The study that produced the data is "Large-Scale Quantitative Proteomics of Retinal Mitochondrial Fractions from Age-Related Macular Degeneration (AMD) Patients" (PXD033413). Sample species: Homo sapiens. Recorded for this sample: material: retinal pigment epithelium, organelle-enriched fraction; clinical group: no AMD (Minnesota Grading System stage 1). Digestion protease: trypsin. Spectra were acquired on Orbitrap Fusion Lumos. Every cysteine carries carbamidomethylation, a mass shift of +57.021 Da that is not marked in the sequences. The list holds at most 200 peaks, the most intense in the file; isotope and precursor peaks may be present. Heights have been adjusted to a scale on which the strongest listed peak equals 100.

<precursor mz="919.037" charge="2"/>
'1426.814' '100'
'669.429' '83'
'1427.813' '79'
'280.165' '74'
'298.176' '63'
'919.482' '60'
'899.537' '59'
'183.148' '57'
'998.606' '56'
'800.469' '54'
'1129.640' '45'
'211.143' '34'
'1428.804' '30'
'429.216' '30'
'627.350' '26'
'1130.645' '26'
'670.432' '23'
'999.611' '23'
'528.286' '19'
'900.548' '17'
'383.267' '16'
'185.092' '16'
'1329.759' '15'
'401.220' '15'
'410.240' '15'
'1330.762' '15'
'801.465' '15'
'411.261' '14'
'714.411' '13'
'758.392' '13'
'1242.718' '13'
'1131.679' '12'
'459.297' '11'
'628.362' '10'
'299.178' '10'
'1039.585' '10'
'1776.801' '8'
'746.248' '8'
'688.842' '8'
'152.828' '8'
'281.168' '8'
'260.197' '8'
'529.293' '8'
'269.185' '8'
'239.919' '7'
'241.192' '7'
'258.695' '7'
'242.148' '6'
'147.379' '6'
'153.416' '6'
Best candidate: LSPLPSLMVVMPLAQIK
Certainty: 0.98
Mods: none
Chemical formula: C85H149N19O21S2
Bonds covered: 10 of 16
Protein match: BCAS3 microtubule associated cell migration factor (BCAS3, Q9H6U6)
Protein positions: 517-533
Taxon: Homo sapiens
Order taken from the database: L1-P3, P12-Q15, I16-K17
Peak assignments:
mz,ion
1426.814,y(13)
669.429,y(6)
1427.813,y(13)+i
280.165,b(3)-18
298.176,b(3)
899.537,y(8)
183.148,internal-PL-28
998.606,y(9)
800.469,y(7)
1129.640,y(10)
211.143,internal-PL
429.216,internal-PSLM
627.350,internal-PSLMVV
1130.645,y(10)+i
670.432,y(6)+i
999.611,y(9)+i
528.286,internal-PSLMV
900.548,y(8)+i
383.267,a(4)
185.092,internal-SP
1329.759,y(12)
410.240,internal-PLAQ
1330.762,y(12)+i
801.465,y(7)+i
411.261,b(4)
1242.718,y(11)
299.178,b(3)+i
281.168,b(3)-18+i
260.197,y(2)
529.293,internal-PSLMV+i
242.148,internal-QI